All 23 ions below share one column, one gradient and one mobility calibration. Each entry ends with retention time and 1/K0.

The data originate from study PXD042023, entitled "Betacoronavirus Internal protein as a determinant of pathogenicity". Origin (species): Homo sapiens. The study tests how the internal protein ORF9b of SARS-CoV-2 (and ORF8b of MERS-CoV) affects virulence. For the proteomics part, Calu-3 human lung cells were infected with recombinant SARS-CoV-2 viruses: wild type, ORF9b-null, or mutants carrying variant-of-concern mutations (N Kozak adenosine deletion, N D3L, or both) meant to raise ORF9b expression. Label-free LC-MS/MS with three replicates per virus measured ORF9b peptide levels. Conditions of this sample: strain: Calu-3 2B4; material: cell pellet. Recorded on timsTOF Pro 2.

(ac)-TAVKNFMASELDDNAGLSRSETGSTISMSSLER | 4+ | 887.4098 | 43.2 min | 1.104
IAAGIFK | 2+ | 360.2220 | 25.3 min | 0.698
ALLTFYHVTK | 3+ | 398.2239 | 32.3 min | 0.756
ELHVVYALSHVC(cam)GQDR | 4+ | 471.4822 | 31.2 min | 0.829
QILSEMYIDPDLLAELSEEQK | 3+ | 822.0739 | 53.5 min | 1.058
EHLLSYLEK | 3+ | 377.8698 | 28.8 min | 0.760
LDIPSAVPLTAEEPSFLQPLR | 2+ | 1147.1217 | 52.3 min | 1.288
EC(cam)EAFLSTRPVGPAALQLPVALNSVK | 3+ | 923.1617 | 47.9 min | 1.051
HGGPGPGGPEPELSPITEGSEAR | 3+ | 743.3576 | 29.3 min | 0.892
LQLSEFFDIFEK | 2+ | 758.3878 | 55.0 min | 1.029
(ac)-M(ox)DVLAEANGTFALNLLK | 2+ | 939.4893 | 55.7 min | 1.235
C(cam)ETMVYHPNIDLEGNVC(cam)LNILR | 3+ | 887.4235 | 46.2 min | 0.991
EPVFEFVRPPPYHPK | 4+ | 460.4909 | 35.6 min | 0.815
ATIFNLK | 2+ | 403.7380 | 31.0 min | 0.763
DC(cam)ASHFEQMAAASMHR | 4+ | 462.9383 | 30.6 min | 0.786
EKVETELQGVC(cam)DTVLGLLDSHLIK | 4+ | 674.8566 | 53.8 min | 0.944
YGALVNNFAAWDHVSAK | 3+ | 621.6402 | 39.7 min | 0.878
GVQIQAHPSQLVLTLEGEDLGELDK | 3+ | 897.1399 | 46.8 min | 1.133
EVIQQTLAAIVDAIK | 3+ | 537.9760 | 55.8 min | 0.836
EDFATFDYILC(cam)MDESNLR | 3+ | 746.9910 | 53.1 min | 0.964
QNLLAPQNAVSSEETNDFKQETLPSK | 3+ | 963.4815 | 36.7 min | 1.134
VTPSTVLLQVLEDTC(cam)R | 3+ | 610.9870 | 52.5 min | 0.835
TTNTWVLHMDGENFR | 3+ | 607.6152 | 37.5 min | 0.848